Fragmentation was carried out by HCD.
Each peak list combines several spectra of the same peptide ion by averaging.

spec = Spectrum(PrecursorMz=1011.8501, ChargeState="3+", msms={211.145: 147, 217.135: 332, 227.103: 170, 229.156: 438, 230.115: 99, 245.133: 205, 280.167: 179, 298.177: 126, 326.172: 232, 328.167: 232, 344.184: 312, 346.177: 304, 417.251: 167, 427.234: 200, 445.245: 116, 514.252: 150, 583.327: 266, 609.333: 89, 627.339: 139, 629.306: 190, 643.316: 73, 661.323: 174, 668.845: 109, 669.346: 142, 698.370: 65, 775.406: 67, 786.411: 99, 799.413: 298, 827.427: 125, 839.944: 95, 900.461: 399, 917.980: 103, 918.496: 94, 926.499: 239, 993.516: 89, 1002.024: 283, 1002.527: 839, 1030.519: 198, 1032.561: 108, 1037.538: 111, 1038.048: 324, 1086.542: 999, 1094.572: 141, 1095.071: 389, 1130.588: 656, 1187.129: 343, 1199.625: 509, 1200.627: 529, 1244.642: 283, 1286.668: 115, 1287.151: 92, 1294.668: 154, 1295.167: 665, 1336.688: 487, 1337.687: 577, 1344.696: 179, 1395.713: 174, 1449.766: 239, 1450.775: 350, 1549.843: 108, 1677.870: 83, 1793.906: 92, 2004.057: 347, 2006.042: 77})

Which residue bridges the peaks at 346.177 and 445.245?
The difference is 99.068, which corresponds to valine (V), residue mass 99.068.

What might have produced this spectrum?
FPTVTDLAN[+0.9840]APLDEVLHLWTGLGYYAR 99%

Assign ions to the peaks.
629.306  y5+
799.413  y7+
900.461  y8+
1086.542  y9+
1199.625  y10+
1336.688  y11+
668.845  y11++
1449.766  y12+
1677.870  y14+
1002.024  y17++
1037.538  y18++
1095.071  y19++
1130.588  y20++
1187.129  y21++
1244.642  y22++
1295.167  y23++
1344.696  y24++
245.133  b2+
346.177  b3+
445.245  b4+
661.323  b6+
917.980  b17++
993.516  y17-NH3++
1286.668  y23-NH3++
328.167  b3-H2O+
427.234  b4-H2O+
643.316  b6-H2O+
827.427  b8-H2O+
217.135  a2+
417.251  a4+
211.145  internal PL
280.167  internal PTV-H2O
298.177  internal PTV
326.172  internal PLD
514.252  internal PTVTD
627.339  internal PTVTDL
669.346  y11++ 13C
918.496  b17++ 13C
1200.627  y10+ 13C
1287.151  y23-NH3++ 13C
1337.687  y11+ 13C
1450.775  y12+ 13C